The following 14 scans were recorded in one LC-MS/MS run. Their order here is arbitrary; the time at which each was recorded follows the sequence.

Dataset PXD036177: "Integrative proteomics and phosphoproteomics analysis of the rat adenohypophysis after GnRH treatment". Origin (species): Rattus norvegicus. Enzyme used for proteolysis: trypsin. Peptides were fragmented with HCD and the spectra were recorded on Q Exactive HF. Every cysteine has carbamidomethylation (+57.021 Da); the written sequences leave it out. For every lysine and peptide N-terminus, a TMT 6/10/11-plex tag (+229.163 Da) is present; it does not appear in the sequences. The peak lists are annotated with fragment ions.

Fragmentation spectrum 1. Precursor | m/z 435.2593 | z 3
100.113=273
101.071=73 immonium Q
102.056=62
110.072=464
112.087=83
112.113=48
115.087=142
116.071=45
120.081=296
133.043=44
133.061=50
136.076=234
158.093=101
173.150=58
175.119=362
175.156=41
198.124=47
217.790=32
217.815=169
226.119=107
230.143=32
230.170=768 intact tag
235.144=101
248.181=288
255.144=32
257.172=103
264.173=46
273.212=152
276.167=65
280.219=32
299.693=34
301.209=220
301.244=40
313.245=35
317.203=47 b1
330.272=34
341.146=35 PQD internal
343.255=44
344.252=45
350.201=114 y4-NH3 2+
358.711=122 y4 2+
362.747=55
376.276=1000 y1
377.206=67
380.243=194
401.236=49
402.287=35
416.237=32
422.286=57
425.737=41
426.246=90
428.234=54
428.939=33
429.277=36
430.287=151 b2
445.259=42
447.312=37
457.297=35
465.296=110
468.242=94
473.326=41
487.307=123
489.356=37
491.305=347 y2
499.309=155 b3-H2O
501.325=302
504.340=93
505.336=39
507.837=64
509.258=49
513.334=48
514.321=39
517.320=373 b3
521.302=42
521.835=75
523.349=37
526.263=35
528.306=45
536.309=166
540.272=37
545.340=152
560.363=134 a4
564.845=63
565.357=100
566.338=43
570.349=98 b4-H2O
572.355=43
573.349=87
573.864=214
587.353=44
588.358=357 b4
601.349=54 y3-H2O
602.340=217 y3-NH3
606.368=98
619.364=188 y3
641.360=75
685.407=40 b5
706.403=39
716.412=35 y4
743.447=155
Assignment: SLSAPQDK (firm, 99%)
Elution time: 22.5 minutes

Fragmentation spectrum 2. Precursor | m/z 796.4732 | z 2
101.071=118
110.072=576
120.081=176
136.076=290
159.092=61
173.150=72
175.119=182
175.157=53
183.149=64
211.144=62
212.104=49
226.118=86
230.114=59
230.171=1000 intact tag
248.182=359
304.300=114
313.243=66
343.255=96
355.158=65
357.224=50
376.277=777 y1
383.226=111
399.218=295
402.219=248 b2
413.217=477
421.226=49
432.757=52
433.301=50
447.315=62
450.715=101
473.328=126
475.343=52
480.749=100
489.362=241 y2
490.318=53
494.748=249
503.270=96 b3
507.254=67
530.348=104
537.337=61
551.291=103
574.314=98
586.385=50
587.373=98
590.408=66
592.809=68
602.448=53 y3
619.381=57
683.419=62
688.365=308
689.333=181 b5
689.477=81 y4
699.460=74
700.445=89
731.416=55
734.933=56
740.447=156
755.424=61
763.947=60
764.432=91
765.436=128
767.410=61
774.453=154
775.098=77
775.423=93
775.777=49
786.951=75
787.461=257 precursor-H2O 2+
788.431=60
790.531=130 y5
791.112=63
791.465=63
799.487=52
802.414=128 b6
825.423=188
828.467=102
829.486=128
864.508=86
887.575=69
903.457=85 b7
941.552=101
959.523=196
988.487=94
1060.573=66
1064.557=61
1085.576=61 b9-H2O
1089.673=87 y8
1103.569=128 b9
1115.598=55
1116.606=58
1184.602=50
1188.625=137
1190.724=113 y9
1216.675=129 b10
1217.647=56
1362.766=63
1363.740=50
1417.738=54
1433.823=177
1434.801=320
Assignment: GDTGEITSLLK (firm, 99%)
Elution time: 45.7 minutes

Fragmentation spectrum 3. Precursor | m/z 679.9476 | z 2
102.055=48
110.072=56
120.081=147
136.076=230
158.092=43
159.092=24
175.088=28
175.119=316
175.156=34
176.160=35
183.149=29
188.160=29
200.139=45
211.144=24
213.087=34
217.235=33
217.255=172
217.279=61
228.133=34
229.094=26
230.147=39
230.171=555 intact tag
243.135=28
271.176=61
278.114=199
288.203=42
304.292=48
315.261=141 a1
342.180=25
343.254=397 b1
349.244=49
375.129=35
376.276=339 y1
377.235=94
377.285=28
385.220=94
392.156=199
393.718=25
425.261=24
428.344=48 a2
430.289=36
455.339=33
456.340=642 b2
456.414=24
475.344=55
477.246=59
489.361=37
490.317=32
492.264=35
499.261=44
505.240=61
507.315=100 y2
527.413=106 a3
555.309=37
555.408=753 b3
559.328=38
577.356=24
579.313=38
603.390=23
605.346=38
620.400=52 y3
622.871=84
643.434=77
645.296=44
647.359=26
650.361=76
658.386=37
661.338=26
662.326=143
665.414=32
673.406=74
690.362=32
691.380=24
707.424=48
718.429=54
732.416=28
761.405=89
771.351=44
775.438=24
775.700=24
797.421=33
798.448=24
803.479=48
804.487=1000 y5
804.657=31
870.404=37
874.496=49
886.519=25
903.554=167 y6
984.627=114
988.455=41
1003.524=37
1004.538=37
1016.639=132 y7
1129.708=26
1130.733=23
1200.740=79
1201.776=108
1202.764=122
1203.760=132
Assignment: LLVPSLMK (firm, 99%)
Another precursor seems to contribute: ITDMALEYVACDLHR/3 at m/z 679.34, with y1 175.119, y3 425.261, b3 559.328, b5 761.405, b6 874.496
Elution time: 49.0 minutes

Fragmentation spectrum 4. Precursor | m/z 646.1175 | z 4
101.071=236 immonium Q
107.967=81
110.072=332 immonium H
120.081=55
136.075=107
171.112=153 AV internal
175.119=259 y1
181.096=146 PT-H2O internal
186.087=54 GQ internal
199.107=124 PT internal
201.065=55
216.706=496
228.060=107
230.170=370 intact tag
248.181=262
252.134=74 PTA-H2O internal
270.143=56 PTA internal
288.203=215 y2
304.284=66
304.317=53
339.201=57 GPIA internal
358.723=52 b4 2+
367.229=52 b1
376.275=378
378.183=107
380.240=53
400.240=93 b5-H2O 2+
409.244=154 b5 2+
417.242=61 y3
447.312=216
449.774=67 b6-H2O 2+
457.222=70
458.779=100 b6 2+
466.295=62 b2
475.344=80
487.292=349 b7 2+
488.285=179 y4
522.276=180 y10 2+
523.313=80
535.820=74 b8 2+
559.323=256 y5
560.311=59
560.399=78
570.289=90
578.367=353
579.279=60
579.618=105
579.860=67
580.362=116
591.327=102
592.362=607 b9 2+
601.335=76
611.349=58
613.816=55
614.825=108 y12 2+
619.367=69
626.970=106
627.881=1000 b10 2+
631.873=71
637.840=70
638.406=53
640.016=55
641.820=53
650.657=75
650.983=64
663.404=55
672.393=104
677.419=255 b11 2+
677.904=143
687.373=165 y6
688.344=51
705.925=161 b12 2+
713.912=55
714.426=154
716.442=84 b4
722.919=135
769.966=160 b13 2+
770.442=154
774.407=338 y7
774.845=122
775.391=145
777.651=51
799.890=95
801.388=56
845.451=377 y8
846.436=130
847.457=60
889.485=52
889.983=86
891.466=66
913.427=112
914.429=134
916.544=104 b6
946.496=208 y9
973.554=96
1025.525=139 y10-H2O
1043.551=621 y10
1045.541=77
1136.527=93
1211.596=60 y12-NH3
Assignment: HVIHTVGPIAVGQPTASQAAELR (firm, 99%)
Elution time: 32.7 minutes

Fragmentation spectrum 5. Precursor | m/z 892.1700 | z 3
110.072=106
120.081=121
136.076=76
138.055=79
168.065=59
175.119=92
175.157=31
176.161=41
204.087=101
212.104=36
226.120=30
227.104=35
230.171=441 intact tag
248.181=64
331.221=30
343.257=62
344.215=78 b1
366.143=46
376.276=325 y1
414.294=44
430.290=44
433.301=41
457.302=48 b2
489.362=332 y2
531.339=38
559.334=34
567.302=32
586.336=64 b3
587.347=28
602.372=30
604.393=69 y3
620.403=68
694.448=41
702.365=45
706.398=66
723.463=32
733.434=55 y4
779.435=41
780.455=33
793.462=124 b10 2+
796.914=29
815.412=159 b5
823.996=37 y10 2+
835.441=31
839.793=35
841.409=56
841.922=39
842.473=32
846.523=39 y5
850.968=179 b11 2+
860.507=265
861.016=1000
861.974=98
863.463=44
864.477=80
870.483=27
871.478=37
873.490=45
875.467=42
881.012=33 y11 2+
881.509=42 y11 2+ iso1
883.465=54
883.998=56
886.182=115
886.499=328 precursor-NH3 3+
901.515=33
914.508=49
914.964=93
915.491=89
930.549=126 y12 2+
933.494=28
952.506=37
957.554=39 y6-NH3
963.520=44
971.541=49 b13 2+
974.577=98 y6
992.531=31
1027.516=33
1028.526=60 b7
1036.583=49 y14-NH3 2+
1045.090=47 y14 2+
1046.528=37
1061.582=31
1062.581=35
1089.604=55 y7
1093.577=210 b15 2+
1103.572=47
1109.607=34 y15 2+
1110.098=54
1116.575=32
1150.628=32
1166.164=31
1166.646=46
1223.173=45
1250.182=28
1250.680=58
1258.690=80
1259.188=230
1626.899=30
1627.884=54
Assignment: NLENDVNSLKDQLEDLK (firm, 99%)
Elution time: 49.3 minutes

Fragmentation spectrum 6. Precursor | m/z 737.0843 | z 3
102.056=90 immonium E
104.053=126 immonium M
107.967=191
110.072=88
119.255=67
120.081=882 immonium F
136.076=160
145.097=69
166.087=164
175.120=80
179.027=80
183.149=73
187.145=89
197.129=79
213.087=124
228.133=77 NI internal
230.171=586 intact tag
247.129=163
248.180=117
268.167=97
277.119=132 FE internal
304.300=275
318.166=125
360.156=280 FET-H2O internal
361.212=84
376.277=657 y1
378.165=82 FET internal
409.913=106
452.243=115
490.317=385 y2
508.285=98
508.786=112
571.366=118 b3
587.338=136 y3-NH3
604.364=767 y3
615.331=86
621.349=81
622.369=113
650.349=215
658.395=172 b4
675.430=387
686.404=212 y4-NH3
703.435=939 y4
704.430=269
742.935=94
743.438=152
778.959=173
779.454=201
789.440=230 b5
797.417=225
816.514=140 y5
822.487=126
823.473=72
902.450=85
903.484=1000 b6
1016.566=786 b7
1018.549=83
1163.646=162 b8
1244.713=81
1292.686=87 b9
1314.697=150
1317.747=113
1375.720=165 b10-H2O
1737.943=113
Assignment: LVESMNIFETIVNNK (firm, 99%)
Elution time: 56.2 minutes

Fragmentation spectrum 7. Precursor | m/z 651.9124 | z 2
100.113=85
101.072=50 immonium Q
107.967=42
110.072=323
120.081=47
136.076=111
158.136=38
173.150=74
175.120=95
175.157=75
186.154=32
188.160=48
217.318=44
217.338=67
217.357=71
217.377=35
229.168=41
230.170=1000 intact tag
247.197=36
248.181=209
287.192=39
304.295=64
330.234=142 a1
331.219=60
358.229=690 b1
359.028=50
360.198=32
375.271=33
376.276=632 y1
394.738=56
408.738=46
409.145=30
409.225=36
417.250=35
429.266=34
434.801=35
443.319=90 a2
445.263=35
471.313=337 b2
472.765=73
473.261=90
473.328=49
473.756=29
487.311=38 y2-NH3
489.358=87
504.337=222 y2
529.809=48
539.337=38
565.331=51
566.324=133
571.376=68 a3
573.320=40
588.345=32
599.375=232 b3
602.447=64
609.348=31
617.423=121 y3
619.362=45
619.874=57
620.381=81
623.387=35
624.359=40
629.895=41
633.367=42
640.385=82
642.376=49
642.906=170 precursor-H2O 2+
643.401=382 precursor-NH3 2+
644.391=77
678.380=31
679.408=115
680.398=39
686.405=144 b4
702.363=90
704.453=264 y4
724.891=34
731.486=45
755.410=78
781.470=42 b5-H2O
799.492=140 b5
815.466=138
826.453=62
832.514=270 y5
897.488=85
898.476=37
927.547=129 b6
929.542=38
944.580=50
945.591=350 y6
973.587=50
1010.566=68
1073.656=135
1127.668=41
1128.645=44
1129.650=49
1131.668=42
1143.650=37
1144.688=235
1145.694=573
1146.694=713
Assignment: QIQSLQK (firm, 99%)
Elution time: 27.1 minutes

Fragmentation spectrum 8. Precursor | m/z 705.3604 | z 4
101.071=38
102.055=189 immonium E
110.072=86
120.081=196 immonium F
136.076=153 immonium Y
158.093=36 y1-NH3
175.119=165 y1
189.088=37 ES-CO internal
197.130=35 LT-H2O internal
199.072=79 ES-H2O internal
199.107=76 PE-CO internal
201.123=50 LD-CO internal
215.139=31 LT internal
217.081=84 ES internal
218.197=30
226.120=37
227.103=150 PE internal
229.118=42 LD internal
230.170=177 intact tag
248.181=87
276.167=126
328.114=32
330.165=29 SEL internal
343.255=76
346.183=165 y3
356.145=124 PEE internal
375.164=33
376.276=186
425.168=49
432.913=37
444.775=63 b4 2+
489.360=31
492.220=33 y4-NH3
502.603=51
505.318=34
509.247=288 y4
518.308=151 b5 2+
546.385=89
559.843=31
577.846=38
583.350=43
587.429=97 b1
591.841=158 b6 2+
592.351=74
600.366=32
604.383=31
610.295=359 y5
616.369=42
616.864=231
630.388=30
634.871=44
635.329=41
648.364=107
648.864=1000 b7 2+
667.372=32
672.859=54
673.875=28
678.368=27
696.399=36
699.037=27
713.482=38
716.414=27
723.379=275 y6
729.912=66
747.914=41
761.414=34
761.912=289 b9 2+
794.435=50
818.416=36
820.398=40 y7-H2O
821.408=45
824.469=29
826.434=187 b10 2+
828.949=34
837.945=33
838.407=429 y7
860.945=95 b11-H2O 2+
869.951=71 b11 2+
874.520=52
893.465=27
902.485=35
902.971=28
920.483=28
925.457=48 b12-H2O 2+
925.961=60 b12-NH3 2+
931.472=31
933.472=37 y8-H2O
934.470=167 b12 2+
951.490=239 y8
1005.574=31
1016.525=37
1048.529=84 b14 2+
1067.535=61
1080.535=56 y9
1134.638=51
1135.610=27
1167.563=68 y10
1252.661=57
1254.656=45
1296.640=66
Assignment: KPGM[Oxidation]FFNPEESELDLTYGNR (firm, 99%)
Elution time: 45.3 minutes

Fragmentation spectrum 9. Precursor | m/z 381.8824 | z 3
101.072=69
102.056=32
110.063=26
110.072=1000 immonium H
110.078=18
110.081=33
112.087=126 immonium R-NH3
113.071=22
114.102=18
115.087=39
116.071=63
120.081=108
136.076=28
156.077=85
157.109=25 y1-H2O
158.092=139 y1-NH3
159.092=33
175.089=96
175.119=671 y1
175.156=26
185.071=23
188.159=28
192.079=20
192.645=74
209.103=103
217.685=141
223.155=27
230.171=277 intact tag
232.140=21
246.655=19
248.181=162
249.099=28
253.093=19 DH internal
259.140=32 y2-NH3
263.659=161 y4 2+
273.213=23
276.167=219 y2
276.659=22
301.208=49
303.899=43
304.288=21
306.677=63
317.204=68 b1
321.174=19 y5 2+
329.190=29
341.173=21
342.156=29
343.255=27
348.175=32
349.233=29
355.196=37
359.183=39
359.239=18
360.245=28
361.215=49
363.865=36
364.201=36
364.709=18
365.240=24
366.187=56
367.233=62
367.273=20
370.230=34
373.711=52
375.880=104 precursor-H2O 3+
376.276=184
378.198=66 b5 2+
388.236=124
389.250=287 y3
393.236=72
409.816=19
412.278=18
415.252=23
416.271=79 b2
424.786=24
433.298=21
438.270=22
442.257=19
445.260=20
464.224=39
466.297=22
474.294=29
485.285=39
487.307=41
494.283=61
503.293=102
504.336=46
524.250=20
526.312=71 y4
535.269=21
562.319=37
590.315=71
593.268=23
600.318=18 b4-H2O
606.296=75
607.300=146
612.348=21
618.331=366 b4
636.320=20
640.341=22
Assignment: SVSDHITR (firm, 99%)
Elution time: 12.1 minutes

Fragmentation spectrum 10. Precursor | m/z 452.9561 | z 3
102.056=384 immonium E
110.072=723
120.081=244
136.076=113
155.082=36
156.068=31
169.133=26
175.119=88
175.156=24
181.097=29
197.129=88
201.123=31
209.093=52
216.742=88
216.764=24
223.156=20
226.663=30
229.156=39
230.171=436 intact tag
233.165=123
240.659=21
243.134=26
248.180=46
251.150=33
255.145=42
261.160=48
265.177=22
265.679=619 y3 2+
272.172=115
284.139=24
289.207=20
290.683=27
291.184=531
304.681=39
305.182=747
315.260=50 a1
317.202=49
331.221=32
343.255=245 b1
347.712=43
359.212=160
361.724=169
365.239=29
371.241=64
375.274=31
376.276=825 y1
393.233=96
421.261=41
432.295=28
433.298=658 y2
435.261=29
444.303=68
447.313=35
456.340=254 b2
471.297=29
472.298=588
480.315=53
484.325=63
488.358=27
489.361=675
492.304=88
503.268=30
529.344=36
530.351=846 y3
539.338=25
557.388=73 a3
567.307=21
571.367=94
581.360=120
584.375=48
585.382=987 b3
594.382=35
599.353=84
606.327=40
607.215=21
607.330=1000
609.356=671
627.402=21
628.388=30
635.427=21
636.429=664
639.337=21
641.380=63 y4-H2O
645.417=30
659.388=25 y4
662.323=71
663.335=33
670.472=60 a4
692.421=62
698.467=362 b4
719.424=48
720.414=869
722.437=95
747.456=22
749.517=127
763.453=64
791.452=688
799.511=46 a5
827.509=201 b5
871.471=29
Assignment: LLEIEPGK (firm, 99%)
Elution time: 44.3 minutes

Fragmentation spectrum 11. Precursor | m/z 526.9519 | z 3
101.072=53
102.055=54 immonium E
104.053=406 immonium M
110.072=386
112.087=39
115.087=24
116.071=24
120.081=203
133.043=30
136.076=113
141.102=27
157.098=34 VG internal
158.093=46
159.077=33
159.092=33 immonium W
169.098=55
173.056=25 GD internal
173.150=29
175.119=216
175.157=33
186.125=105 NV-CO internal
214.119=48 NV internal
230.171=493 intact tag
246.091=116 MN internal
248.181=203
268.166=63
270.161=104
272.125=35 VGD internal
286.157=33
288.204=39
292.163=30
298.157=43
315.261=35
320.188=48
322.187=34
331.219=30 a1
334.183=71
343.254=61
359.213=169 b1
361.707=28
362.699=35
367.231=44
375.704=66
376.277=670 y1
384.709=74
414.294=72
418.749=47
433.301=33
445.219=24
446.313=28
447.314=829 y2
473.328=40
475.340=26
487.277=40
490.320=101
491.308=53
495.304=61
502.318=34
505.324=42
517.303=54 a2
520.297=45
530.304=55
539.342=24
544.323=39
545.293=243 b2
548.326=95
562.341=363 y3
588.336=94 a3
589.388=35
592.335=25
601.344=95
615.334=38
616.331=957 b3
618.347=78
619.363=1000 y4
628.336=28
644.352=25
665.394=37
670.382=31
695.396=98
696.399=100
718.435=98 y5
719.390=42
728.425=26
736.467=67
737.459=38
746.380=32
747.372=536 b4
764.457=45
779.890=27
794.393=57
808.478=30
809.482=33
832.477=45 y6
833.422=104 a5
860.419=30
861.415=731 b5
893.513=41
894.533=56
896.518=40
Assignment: EWAMNVGDAK (firm, 99%)
Elution time: 39.1 minutes

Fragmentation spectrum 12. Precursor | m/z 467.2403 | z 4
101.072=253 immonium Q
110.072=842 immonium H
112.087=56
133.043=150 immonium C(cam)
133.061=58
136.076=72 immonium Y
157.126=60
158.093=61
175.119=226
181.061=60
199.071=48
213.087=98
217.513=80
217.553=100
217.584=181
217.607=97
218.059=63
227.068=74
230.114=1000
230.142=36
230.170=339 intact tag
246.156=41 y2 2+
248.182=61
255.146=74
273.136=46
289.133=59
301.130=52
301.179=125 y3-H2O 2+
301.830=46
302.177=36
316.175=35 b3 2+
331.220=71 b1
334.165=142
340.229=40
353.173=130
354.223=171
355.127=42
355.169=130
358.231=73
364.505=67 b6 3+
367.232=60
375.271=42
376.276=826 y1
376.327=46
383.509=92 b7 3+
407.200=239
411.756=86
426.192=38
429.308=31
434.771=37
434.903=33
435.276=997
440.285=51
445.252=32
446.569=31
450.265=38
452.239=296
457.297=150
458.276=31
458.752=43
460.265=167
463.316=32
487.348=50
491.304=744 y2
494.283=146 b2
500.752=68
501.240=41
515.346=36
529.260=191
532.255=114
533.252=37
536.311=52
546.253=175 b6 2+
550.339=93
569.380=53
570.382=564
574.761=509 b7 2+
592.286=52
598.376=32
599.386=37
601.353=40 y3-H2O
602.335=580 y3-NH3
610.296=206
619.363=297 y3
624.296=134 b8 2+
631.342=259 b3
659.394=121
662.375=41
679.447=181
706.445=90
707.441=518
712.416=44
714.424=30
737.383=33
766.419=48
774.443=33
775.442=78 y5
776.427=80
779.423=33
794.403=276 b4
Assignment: TYHYHCGVQDK (firm, 99%)
Elution time: 14.8 minutes

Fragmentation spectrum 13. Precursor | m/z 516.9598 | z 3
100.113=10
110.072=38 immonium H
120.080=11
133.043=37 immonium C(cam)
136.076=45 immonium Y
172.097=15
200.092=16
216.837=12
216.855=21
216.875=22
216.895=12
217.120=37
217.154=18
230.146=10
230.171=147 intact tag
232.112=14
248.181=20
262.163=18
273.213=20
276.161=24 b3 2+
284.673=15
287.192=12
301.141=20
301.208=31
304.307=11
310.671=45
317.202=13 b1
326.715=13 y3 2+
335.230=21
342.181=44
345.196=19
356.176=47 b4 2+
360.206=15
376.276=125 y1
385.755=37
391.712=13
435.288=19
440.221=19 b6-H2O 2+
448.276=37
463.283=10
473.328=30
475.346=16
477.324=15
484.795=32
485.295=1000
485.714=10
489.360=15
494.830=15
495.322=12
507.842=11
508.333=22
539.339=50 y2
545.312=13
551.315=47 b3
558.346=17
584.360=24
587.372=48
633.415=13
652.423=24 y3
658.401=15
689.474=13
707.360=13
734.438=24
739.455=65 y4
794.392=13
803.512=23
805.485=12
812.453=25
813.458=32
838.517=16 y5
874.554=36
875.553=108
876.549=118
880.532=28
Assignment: SPHCVSLYK (firm, 99%)
Elution time: 25.2 minutes

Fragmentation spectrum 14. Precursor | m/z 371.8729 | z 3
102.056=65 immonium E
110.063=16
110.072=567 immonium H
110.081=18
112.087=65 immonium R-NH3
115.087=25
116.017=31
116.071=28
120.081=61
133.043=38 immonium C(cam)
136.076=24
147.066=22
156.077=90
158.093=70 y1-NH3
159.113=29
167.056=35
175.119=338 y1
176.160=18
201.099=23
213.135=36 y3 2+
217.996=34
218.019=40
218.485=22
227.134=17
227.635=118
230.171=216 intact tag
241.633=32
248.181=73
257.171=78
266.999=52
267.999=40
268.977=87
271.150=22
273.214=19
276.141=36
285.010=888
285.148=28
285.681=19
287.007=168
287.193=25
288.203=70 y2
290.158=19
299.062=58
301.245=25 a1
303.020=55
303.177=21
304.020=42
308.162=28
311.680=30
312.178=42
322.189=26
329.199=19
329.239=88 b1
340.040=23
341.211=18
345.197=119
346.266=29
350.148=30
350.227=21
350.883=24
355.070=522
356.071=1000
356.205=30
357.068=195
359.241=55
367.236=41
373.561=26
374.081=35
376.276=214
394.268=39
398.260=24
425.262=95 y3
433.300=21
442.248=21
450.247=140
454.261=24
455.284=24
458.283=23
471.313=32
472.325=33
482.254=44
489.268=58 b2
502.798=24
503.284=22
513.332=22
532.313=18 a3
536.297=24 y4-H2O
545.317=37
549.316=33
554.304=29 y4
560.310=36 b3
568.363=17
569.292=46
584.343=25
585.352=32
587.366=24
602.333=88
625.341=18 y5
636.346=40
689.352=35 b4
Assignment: VCAEHLR (firm, 99%)
Elution time: 14.0 minutes